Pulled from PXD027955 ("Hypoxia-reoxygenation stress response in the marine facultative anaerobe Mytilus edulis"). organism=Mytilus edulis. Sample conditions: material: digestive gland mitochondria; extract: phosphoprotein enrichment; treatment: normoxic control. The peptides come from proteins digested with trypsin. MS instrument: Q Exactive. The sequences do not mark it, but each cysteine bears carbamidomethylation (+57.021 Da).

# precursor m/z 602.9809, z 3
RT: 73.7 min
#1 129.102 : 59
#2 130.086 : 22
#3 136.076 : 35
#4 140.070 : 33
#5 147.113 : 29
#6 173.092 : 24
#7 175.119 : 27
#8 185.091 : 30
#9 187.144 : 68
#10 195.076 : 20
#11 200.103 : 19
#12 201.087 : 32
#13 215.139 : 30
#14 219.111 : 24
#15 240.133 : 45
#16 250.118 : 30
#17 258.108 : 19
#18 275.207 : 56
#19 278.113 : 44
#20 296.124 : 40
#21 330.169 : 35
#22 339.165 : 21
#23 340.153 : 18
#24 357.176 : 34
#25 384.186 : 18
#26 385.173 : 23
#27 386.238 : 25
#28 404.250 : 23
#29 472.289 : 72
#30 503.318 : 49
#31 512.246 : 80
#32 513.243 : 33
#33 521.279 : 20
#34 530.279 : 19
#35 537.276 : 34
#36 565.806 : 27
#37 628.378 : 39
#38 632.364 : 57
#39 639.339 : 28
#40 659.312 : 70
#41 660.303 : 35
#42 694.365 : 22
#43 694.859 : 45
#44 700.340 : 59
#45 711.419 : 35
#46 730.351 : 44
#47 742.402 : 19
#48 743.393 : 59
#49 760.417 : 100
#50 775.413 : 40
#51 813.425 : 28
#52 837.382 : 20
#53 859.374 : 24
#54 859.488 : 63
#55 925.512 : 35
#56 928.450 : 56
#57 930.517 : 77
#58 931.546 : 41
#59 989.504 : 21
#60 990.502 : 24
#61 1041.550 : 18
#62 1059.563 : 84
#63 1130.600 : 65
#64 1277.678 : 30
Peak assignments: 147.113: y1 | 275.207: y2 | 404.250: y3 | 503.318: y4 | 632.364: y5 | 760.417: y6 | 859.488: y7 | 930.517: y8 | 1059.563: y9 | 1130.600: y10 | 565.806: y10^2 | 1277.678: y11 | 639.339: y11^2 | 129.102: y1-H2O | 130.086: y1-NH3 | 386.238: y3-H2O | 742.402: y6-H2O | 743.393: y6-NH3 | 1041.550: y9-H2O | 521.279: y9-H2O^2 | 694.365: y12-H2O^2 | 694.859: y12-NH3^2 | 384.186: b4-H2O | 385.173: b4-NH3 | 512.246: b5-H2O | 659.312: b6-H2O | 660.303: b6-NH3 | 730.351: b7-H2O | 173.092: internal TA | 200.103: internal AQ | 201.087: internal AE | 219.111: internal FA | 258.108: internal QE | 339.165: internal VQE-H2O | 357.176: internal VQE
Top candidate: QTTAQFAEAVQEVEKK
ID confidence: 99%
Modifications: none | Calculated monoisotopic mass: 1805.9159 Da | Explained intensity: 58% | Bond coverage: 11 of 15 | Protein: CHCHD3 (MEDL_54323, A0A8S3UF83) | Precursor neutral mass: 1805.921 Da
Likely interfering peptide: TLDVM(+15.99)GVPISR (2+, m/z 602.33): 175.119: y1 | 215.139: b2 | 472.289: y4 | 628.378: y6 | 775.413: y7 | 989.504: y9